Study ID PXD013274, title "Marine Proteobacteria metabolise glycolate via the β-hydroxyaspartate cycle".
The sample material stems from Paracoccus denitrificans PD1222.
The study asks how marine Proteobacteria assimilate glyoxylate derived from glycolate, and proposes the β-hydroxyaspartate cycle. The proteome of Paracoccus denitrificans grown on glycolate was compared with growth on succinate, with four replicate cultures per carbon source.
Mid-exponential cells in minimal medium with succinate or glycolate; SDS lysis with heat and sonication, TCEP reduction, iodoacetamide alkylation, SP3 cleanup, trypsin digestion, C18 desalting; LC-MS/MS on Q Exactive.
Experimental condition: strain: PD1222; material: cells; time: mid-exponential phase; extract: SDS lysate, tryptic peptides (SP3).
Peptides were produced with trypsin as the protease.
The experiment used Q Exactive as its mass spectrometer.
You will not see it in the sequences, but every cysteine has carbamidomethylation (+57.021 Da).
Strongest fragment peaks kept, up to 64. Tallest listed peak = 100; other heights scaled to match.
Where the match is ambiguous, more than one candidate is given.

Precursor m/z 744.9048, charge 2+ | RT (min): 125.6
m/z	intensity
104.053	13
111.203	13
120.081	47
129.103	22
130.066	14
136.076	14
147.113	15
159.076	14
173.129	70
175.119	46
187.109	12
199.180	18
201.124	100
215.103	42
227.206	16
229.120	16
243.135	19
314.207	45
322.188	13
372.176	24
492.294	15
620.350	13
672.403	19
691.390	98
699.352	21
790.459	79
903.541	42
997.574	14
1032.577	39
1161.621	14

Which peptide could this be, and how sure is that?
{"VDLEELVAQGLFR": "99%"}

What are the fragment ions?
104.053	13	?
111.203	13	?
120.081	47	immonium F
129.103	22	?
130.066	14	?
136.076	14	?
147.113	15	?
159.076	14	?
173.129	70	?
175.119	46	y1
187.109	12	a2
199.180	18	?
201.124	100	DL-28 internal
215.103	42	b2
227.206	16	?
229.120	16	DL internal
243.135	19	LE internal
314.207	45	?
322.188	13	y2
372.176	24	LEE internal
492.294	15	y4
620.350	13	y5
672.403	19	?
691.390	98	y6
699.352	21	b6
790.459	79	y7
903.541	42	y8
997.574	14	?
1032.577	39	y9
1161.621	14	y10

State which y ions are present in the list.
y1, y2, y4, y5, y6, y7, y8, y9 and y10.

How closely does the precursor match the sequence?
The calculated value is m/z 744.9065, and the resulting error is -2.2 ppm.

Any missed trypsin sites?
No missed cleavages.

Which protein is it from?
Nif-specific regulatory protein (Pden_4405, A1BAC5), residues 286 to 298.